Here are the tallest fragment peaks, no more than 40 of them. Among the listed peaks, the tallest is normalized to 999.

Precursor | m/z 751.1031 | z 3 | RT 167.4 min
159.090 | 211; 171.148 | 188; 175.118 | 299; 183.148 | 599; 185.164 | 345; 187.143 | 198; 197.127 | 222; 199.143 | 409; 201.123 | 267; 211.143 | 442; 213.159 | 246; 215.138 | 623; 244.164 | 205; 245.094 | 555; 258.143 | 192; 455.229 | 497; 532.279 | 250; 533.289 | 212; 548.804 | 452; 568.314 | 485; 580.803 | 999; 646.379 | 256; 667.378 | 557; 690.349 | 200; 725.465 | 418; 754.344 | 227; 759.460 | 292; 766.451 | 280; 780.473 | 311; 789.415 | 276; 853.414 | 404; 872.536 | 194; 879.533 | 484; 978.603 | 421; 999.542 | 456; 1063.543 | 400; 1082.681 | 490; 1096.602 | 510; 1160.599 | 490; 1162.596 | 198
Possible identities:
1. VVLPM[Oxidation]PILVLPPIVMSM[Oxidation]LEK (45%)
2. VVLPM[Oxidation]PILVLPPIVM[Oxidation]SMLEK (45%)
The fragments leave the site open.
Taxon: Mus musculus
Interpreted peaks (best match): 171.148 a2; 199.143 b2; 258.143 y2-H2O; 455.229 int LPM[Oxidation]P; 532.279 y9++; 548.804 y10-CH4SO++; 568.314 int PM[Oxidation]PIL; 580.803 y10++; 667.378 int PM[Oxidation]PILV; 690.349 y6-CH4SO; 754.344 y6; 766.451 b7; 789.415 y7-CH4SO; 853.414 y7; 879.533 b8; 978.603 b9; 1063.543 y9; 1096.602 y10-CH4SO; 1160.599 y10

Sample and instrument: The specimen is from Mus musculus. Protein cleavage by trypsin. The instrument in this experiment was Q Exactive Plus; ions were fragmented by HCD.